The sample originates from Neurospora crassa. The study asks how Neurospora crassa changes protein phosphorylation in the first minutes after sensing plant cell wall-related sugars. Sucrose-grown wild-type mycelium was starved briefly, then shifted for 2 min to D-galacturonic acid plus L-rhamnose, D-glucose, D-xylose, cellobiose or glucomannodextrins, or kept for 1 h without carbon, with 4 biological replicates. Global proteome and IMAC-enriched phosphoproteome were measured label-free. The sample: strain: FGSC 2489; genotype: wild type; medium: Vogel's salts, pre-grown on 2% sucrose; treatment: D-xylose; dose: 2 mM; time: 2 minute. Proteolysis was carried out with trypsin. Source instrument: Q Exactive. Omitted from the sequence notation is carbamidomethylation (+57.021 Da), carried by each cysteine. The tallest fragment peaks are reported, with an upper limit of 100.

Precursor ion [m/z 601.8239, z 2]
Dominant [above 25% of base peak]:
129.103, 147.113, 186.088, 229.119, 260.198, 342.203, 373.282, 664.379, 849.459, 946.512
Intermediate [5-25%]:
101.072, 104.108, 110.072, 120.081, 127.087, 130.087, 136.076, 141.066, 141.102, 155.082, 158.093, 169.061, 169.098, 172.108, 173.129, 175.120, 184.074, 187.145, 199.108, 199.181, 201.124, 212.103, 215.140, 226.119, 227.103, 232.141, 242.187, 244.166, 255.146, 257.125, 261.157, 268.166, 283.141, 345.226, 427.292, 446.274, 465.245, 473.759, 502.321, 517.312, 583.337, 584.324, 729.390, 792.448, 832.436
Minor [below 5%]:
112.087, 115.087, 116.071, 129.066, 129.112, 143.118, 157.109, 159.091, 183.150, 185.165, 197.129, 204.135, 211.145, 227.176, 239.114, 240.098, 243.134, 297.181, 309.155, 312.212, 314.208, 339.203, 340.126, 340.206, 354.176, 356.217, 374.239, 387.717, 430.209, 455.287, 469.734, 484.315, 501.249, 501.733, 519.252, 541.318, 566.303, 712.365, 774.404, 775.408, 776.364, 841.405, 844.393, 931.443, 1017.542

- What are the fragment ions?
  175.120 (y(1)), 232.141 (y(2)), 345.226 (y(3)), 446.274 (y(4)), 517.312 (y(5)), 664.379 (y(6)), 792.448 (y(7)), 849.459 (y(8)), 946.512 (y(9)), 473.759 (y(9)^2), 1017.542 (y(10)), 566.303 (y(11)^2), 186.088 (b(2)), 257.125 (b(3)), 354.176 (b(4)), 157.109 (y(1)-18), 775.408 (y(7)-17), 387.717 (y(7)-18^2), 832.436 (y(8)-17), 465.245 (y(9)-17^2), 169.061 (b(2)-17), 239.114 (b(3)-18), 240.098 (b(3)-17), 158.093 (a(2)), 226.119 (int APG), 283.141 (int NAP), 430.209 (int PGQF), 501.249 (int PGQFA), 101.072 (imm(Q)), 112.087 (imm(R-17)), 120.081 (imm(F))

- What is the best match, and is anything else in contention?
  ANAPGQFATLGR - 90%

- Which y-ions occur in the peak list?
  y1, y2, y3, y4, y5, y6, y7, y8, y9, y10 and y11.

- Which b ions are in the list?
  b2, b3 and b4.

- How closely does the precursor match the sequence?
  Theoretical m/z = 601.8175, thus error = +10.7 ppm.

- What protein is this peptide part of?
  R3H domain-containing protein (NCU05343, V5IP92), residues 452 to 463.